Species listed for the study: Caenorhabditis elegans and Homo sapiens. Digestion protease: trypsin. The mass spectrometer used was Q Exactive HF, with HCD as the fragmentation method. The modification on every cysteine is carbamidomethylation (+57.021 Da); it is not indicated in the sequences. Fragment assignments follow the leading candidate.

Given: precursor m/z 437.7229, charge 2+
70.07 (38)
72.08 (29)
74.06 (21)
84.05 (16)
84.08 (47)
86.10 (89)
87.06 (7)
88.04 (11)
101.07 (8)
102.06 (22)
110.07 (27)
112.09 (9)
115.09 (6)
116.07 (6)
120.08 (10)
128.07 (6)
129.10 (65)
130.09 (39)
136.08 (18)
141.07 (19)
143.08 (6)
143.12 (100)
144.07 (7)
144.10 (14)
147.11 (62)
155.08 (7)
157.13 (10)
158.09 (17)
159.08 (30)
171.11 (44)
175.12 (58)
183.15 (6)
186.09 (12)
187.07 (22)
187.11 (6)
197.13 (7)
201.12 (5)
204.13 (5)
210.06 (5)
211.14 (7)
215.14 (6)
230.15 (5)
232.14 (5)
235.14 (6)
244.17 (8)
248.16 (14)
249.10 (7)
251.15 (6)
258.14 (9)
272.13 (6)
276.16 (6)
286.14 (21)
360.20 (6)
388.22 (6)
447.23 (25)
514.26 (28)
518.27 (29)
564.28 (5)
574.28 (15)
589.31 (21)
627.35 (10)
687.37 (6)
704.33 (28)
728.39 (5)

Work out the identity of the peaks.
immonium L/I = 86.10, immonium N = 87.06, immonium D = 88.04, immonium R-17 = 112.09, a_2 = 143.12, y_1-17 = 158.09, b_2 = 171.11, y_1 = 175.12, a_3 = 258.14, y_2-17 = 272.13, b_3 = 286.14, y_3 = 360.20, y_4 = 447.23, y_5 = 518.27, y_6 = 589.31, y_7 = 704.33

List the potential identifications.
GLDAASANR
Probability correct: 0.99
Next best: none close

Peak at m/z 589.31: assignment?
The peak at m/z 589.31 belongs to y_6, i.e. the last 6 residues (AASANR), charge 1+.

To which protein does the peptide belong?
PDZ domain-containing protein (CELE_ZK1321.4, G5EDL9, Caenorhabditis elegans), residues 68 to 76.

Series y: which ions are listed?
y1, y3, y4, y5, y6 and y7.

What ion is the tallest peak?
You are looking at a_2 at m/z 143.12, which corresponds to the first 2 residues (GL), charge 1+, minus CO.